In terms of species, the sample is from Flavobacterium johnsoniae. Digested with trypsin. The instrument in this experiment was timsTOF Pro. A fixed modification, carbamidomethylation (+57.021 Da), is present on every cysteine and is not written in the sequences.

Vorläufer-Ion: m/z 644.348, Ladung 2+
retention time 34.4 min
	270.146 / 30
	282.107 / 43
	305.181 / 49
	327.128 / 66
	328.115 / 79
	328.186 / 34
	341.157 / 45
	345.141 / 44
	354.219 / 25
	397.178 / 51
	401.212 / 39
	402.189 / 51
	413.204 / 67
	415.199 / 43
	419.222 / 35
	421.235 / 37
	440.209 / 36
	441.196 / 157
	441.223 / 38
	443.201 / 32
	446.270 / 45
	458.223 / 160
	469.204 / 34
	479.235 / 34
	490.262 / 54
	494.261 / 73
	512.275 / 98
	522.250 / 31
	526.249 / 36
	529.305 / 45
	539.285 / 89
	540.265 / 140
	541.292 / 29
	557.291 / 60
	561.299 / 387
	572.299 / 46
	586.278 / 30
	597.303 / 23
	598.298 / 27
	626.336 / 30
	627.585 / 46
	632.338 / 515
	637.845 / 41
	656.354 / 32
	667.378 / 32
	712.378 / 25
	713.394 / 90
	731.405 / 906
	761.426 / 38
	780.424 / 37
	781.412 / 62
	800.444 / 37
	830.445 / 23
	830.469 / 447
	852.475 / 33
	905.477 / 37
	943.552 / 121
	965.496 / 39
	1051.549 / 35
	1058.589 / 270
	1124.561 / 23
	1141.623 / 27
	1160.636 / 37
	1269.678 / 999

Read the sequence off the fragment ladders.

The precursor's neutral mass is 1286.681 Da, given m/z 644.348 and charge 2+.

y series, C-terminal residue first, counted from water plus a proton (19.018):
y(n) 305.181: +286.163 = a stretch of undetermined residues
y(n) 419.222: +114.041 = N
y(n) 490.262: +71.040 = A
y(n) 561.299: +71.037 = A
y(n) 632.338: +71.039 = A
y(n) 731.405: +99.067 = V
y(n) 830.469: +99.064 = V
y(n) 943.552: +113.083 = L/I
y(n) 1058.589: +115.037 = D
Intact peptide (MH+) less the final y ion: 229.10 = possibly Q + T

b ladder, read from the N-terminal end, beginning with a proton (1.007):
b(n) 345.141: +344.134 = a stretch of undetermined residues
b(n) 458.223: +113.082 = L/I
b(n) 557.291: +99.068 = V
b(n) 656.354: +99.063 = V

From these steps alone: [229.10 Da]DLVVAAAN[286.163 Da]. Each L may be isoleucine.

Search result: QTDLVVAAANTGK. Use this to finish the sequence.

229.10: QT, 229.106 by calculation
286.163: TGK, 286.164 by calculation
Peptide mass: 1286.683 Da (calculated).

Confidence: confident, 99%
Annotated peaks: 731.405 y8+ | 632.338 y7+ | 830.469 y9+ | 561.299 y6+ | 1058.589 y11+ | 458.223 b4+ | 441.196 b4-NH3+ | 540.265 b5-NH3+ | 943.552 y10+ | 713.394 y8-H2O+ | 539.285 b5-H2O+ | 328.115 b3-NH3+ | 327.128 b3-H2O+ | 781.412 b8-NH3+ | 557.291 b5+ | 490.262 y5+ | 305.181 y3+ | 345.141 b3+ | 401.212 y4-H2O+ | 965.496 b10-H2O+ | 780.424 b8-H2O+ | 440.209 b4-H2O+ | 419.222 y4+ | 328.186 DLV internal | 656.354 b6+ | 1141.623 y12-H2O+ | 1124.561 b12-NH3+